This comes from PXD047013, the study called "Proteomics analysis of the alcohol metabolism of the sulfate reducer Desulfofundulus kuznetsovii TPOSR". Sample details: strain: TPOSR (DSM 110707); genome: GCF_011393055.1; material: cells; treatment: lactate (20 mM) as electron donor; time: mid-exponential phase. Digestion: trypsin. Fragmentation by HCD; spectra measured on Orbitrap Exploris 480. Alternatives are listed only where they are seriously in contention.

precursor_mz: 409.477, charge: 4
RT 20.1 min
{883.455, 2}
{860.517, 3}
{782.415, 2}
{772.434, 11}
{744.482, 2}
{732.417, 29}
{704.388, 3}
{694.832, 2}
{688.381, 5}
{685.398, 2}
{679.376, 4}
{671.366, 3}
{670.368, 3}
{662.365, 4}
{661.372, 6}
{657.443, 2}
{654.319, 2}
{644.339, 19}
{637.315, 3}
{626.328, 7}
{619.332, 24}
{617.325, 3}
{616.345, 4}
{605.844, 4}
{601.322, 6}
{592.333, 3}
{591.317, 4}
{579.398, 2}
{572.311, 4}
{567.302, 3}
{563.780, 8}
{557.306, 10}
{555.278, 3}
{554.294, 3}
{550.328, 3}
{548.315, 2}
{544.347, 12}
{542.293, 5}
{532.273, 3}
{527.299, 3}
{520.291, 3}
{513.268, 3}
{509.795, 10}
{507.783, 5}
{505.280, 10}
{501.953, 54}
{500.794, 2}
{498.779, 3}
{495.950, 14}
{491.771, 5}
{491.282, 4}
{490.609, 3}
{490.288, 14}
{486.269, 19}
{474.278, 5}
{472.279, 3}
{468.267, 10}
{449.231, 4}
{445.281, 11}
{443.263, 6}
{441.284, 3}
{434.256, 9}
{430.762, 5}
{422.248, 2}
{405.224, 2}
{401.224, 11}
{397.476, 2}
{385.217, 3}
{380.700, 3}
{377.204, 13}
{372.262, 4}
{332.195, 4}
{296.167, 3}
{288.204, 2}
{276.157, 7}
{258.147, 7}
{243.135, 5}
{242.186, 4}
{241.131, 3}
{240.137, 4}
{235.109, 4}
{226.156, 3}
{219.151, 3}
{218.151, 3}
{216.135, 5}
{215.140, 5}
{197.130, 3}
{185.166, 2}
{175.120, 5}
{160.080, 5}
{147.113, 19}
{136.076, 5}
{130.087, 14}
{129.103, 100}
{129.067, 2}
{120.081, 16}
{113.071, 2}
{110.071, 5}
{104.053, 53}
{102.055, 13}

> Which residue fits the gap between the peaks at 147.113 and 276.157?
For a gap of 129.044, the match is glutamate (E), with residue mass 129.043.

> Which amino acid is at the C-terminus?
Residue: lysine (K).

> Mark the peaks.
147.113 [y1 +K] | 276.157 [y2 +E] | 377.204 [y3 +T] | 490.288 [y4 +L] | 619.332 [y5 +E] | 732.417 [y6 +L] | 860.517 [y7 +K] | 430.762 [y7(2+)] | 474.278 [y8(2+) +S] | 509.795 [y9(2+) +A] | 468.267 [y12(3+) +RID] | 501.953 [y13(3+) +T] | 129.103 [y1-H2O] | 130.087 [y1-NH3] | 258.147 [y2-H2O] | 472.279 [y4-H2O] | 601.322 [y5-H2O] | 422.248 [y7-NH3(2+)] | 500.794 [y9-H2O(2+)] | 671.366 [b12-H2O(2+)] | 405.224 [parent-NH3(4+)] | 486.269 [TRID internal] | 102.055 [E immonium] | 104.053 [M immonium]

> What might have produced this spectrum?
MTRIDASKLELTEK, near certain, 99%
Probably mixed in: QKDLSIVLNAK, 3+, precursor 410.25. Ions: 218.151 [y2] | 332.195 [y3] | 445.281 [y4] | 544.347 [y5] | 572.311 [b5]